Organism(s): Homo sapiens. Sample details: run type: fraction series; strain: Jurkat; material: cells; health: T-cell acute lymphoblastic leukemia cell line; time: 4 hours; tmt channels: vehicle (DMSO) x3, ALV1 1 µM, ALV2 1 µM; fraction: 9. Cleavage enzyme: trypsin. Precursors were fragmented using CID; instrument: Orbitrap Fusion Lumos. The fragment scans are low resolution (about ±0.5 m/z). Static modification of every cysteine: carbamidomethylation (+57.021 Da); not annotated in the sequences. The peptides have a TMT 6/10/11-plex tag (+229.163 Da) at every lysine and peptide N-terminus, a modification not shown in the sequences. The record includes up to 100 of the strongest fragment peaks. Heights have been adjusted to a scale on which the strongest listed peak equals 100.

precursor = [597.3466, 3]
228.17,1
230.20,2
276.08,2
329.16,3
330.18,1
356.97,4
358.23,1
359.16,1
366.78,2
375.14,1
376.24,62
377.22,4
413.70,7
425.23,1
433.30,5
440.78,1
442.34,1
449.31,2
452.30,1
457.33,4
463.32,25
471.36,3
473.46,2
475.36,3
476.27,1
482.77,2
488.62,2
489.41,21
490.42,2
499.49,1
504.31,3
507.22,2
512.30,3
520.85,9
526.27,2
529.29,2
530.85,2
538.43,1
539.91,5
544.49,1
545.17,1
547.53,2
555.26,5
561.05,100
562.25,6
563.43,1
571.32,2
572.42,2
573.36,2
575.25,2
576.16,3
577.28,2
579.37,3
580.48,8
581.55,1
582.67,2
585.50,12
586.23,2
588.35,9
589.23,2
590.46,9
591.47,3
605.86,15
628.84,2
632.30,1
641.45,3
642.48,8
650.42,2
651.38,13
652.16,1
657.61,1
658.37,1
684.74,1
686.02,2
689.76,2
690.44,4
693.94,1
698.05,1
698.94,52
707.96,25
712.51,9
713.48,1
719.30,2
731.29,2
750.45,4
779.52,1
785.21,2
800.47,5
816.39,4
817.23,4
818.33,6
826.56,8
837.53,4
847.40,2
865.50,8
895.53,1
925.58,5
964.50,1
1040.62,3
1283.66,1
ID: QLQINVDCTLK (almost certain)
Monoisotopic mass: 1789.0174 Da
Mass error: +0.3 ppm
Matched intensity: 49%
Bonds covered: 7 of 10
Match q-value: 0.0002
Measured neutral mass: 1789.018 Da
Stretches of unproven order: Q1-I4
Marked peaks:
376.24: y1
377.22: y1 isotope
413.70: b5++
433.30: y5++
463.32: b6++
482.77: y6++
489.41: y2
490.42: y2 isotope
520.85: b7++
539.91: y7++
590.46: y3
591.47: y3 isotope
642.48: b9-H2O++
651.38: b9++ or y9-H2O++
698.94: b10-H2O++
707.96: b10++ or y10-H2O++
712.51: b4
713.48: b4 isotope
750.45: y4
826.56: b5
865.50: y5
925.58: b6
1040.62: b7